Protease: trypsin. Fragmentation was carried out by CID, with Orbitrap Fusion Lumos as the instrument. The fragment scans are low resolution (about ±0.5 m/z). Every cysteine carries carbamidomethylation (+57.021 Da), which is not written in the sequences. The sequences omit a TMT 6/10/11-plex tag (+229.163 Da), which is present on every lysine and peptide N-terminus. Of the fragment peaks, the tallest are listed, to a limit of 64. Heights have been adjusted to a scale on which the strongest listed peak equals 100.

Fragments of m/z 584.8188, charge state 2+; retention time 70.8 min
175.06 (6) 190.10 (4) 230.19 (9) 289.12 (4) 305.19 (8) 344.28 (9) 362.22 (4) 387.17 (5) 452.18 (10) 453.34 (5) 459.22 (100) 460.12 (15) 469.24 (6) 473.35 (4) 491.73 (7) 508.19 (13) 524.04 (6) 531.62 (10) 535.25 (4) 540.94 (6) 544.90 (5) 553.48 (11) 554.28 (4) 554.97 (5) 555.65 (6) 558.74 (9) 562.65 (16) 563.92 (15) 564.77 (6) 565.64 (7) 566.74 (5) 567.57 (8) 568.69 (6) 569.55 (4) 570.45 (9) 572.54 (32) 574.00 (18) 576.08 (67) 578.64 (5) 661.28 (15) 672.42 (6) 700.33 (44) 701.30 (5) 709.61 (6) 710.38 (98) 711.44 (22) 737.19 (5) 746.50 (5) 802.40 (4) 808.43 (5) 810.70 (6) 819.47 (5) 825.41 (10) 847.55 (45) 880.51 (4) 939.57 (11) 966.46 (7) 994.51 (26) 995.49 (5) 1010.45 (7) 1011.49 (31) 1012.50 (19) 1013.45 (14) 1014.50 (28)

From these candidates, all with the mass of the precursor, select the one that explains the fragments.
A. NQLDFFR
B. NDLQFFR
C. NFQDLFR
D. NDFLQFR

B - NDLQFFR. Ion matches (b and y): 7 for A, 10 for B, 6 for C and 7 for D.

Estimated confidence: 99%
Ion assignments: 175.06 y1, 305.19 y2-NH3, 344.28 b1, 452.18 y3-NH3, 459.22 b2, 460.12 b2 isotope, 469.24 y3, 576.08 precursor-H2O++, 672.42 a4, 700.33 b4, 701.30 b4 isotope, 710.38 y5, 711.44 y5 isotope, 808.43 y6-NH3, 819.47 a5, 825.41 y6, 847.55 b5, 994.51 b6, 995.49 b6 isotope